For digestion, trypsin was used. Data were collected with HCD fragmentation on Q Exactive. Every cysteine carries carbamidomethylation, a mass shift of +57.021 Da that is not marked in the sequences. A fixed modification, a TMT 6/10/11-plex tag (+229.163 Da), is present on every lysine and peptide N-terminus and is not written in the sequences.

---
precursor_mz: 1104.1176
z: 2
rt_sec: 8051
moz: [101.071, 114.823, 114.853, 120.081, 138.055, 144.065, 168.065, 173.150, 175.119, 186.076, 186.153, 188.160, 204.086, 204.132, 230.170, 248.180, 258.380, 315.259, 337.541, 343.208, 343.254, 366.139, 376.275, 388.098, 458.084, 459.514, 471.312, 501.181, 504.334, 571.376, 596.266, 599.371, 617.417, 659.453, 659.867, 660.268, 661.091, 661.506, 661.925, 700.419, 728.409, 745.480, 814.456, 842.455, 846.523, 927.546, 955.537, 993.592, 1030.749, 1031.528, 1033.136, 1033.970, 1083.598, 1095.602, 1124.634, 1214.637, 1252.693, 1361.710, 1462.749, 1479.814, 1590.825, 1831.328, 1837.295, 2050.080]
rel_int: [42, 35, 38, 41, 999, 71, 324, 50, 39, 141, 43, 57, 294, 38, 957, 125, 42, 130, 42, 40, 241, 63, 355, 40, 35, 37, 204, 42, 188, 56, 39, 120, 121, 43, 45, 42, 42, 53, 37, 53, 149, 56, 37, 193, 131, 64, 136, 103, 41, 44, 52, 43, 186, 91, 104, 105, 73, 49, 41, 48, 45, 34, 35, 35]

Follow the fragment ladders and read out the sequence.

The neutral mass of the precursor (m/z 1104.1176, 2+) is 2206.221 Da.

The y ions, taken from the C-terminus, build up from water plus a proton (19.018):
y1 376.275: +357.257 = K(+229.16)
y2 504.334: +128.059 = Q
y3 617.417: +113.083 = L/I
y4 745.480: +128.063 = Q
y5 846.523: +101.043 = T
y6 993.592: +147.069 = F
y7 1124.634: +131.042 = M
y8 1252.693: +128.059 = Q
y10 1479.814: +227.121 = a mass that would fit A + R, or L/I + N, or Q + V
Remainder from the last y ion to MH+: 727.41 = a gap, left open

b ladder (N-terminus first), start = proton (1.007):
b1 343.254: +342.247 = L/I with the terminal +229.16
b2 471.312: +128.058 = Q
b3 599.371: +128.059 = Q
b4 728.409: +129.038 = E
b5 842.455: +114.046 = N
b6 955.537: +113.082 = L/I
b7 1083.598: +128.061 = Q
b8 1214.637: +131.039 = M
b9 1361.710: +147.073 = F
b10 1462.749: +101.039 = T
b11 1590.825: +128.076 = Q
Between the last b ion and the whole peptide (MH+ - H2O): 598.39 = a gap, left open

LQQENLQMFTQLQK matches; calculated mass 2206.219 Da. The ladders do not distinguish L from I.

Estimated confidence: 0.99
Ion assignments:
- Q immonium, 101.071
- F immonium, 120.081
- cleaved tag, 230.170
- a1, 315.259
- b1, 343.254
- y1, 376.275
- b2, 471.312
- y2, 504.334
- a3, 571.376
- b3, 599.371
- y3, 617.417
- a4, 700.419
- b4, 728.409
- y4, 745.480
- a5, 814.456
- b5, 842.455
- y5, 846.523
- a6, 927.546
- b6, 955.537
- y6, 993.592
- b7, 1083.598
- prec-NH3(2+), 1095.602
- y7, 1124.634
- b8, 1214.637
- y8, 1252.693
- b9, 1361.710
- b10, 1462.749
- y10, 1479.814
- b11, 1590.825